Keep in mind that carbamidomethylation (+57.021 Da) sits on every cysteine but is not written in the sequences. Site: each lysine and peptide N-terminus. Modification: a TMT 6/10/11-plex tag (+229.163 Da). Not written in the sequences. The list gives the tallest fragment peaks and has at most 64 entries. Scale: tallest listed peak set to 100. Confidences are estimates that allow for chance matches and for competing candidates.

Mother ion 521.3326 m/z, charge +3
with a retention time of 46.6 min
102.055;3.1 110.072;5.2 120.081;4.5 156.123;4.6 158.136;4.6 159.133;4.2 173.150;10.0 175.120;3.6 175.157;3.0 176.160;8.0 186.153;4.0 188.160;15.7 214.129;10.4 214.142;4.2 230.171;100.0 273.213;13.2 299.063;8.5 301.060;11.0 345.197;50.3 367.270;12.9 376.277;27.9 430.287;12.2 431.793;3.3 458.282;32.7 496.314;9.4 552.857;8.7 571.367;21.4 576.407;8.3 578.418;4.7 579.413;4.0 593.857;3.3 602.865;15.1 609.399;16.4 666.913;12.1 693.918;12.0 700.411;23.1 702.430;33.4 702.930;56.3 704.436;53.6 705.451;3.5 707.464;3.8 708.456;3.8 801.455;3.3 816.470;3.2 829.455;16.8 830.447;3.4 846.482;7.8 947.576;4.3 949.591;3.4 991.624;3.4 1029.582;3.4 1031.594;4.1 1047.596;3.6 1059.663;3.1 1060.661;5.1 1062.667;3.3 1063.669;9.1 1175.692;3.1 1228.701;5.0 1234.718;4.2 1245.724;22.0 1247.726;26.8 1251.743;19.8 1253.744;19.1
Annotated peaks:
| m/z | ion |
|---|---|
| 102.055 | Imm-E |
| 230.171 | intact tag |
| 345.197 | b1 |
| 367.270 | y2++ |
| 376.277 | y1 |
| 430.287 | a2 |
| 431.793 | y3++ |
| 458.282 | b2 |
| 496.314 | y4++ |
| 552.857 | y5++ |
| 571.367 | b3 |
| 593.857 | b6++ |
| 609.399 | y6++ |
| 700.411 | b4 |
| 801.455 | a5 |
| 829.455 | b5 |
| 991.624 | y4 |
Rank 1: DLLEEKK
ID confidence: very strong
Modified residues: only the fixed ones
Molecular formula: C62[13C]12H127N12[15N]3O20
Monoisotopic mass: 1560.9695 Da
Matched intensity: 42%
Cleavages seen: 6 of 6
Source protein: Kelch-like protein 41 (Klhl41, A2AUC9)
Position in protein: 25-31
Neutral mass: 1560.976 Da

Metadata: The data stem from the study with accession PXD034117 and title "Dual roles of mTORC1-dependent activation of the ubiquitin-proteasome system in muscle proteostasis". Biological source: Mus musculus. Digestion enzyme: trypsin. Analysis was carried out on Q Exactive HF.